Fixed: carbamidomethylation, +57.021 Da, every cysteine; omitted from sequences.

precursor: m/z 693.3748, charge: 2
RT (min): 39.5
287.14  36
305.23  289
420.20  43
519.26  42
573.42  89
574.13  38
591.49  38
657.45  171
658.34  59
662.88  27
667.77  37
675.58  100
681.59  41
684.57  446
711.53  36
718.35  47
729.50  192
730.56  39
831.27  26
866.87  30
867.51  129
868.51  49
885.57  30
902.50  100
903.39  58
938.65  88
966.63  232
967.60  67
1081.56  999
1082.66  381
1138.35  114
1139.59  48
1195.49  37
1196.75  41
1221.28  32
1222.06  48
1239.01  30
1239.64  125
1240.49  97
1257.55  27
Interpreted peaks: y3-H2O+ at 287.14; y3+ at 305.23; y4+ at 420.20; y5+ at 519.26; y10++ at 573.42; b5+ at 657.45; b5+ iso1 at 658.34; p-H2O++ at 684.57; y7-H2O+ at 711.53; y7+ at 729.50; y7+ iso1 at 730.56; b7+ at 867.51; y8+ at 885.57; a8+ at 938.65; b8+ at 966.63; b8+ iso1 at 967.60; b9+ at 1081.56; b9+ iso1 at 1082.66; b11+ at 1239.64; b11+ iso1 at 1240.49
ID: [Gln->pyro-Glu]-QEFLRPLVDGTK (very high, 99%)
Intensity explained: 79% | Bond coverage: 7 of 11 | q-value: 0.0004 | Protein match: Acyl-CoA dehydrogenase (acdA_1, A0A136WBL6) | Location: 108-119 | Species: Anaerotignum neopropionicum | Measured neutral mass: 1384.735 Da | Order not shown by the fragments: Q1-E2, F3-L4, P6-L7, G10-T11

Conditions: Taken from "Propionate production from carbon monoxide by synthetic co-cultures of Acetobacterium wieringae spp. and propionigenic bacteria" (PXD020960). Organisms in this study: Acetobacterium wieringae and Anaerotignum neopropionicum DSM 3847. Proteolysis was carried out with trypsin. MS/MS on LTQ Orbitrap, fragmentation by CID. Fragments were measured at unit resolution, so match them within 0.5 m/z.